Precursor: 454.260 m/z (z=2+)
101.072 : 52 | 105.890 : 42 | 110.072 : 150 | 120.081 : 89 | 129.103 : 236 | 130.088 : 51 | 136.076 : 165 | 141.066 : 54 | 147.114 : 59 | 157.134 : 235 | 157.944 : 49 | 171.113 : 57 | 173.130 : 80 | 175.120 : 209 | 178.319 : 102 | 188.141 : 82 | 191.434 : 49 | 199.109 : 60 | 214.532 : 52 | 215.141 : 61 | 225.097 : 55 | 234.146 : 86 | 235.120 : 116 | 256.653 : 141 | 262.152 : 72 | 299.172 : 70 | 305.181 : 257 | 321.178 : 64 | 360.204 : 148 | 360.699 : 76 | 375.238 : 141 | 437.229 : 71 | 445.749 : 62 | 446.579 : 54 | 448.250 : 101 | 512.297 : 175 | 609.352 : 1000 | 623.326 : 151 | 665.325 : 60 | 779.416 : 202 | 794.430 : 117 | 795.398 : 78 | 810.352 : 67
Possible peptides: {"LGQPHLSR": 0.99}
Mods: none
Calculated monoisotopic mass: 906.5035 Da
Bonds covered: 7 of 7
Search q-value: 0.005
Neutral mass: 906.505 Da
Cleavage: one end was not made by the enzyme
Stretches of unproven order: none
Peaks accounted for:
y1: 175.120
y2: 262.152
y3: 375.238
y4: 512.297
y4²⁺: 256.653
y5: 609.352
y5²⁺: 305.181
y7: 794.430
b2: 171.113
b3: 299.172
y6-H2O²⁺: 360.204
y6-NH3²⁺: 360.699
precursor-NH3²⁺: 445.749
int(PH): 235.120
Q immonium: 101.072
H immonium: 110.072

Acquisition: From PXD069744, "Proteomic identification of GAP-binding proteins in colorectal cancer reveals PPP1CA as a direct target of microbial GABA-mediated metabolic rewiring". Taxon: Homo sapiens. The digestion used trypsin. The fragmentation method was HCD, and the measurements were made on Orbitrap Fusion Lumos.